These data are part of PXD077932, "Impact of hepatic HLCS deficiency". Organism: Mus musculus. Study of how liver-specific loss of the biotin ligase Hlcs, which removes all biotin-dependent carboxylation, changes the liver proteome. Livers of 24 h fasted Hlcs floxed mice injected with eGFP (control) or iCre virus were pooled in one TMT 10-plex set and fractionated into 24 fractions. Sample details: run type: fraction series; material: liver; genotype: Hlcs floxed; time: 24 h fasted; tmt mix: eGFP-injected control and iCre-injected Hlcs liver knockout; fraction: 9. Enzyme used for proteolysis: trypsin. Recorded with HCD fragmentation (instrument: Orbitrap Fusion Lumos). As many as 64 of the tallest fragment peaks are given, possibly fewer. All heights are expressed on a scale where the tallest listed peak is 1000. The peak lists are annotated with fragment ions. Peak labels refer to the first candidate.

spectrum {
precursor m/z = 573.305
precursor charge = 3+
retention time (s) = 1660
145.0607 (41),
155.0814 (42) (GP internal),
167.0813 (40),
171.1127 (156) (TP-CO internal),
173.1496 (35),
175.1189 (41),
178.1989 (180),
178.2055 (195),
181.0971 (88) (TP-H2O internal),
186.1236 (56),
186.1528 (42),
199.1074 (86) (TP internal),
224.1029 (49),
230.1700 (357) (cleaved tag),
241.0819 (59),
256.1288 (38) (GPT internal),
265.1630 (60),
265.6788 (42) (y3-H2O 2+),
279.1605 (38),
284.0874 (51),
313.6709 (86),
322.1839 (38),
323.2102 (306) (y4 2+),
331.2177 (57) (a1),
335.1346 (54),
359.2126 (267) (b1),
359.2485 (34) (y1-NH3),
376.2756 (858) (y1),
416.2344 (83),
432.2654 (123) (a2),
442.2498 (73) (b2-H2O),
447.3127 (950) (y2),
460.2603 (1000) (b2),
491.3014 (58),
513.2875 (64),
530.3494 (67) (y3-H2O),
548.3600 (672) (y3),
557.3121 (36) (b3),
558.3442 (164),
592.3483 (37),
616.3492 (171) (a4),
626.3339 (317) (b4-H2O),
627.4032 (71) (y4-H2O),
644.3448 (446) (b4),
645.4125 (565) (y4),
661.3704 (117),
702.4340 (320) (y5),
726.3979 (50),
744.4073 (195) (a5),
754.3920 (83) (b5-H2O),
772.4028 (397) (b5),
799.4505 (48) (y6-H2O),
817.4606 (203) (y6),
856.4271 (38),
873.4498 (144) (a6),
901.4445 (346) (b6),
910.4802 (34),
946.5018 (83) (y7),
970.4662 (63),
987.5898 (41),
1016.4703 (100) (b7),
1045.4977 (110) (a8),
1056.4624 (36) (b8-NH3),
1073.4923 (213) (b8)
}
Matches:
* (tmt)-ETPSQEN(deam)GPTAK(tmt) (99%)
Calculated monoisotopic mass: 1716.8936 Da; Intensity explained: 83%; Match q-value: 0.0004; Observed mass: 1716.893 Da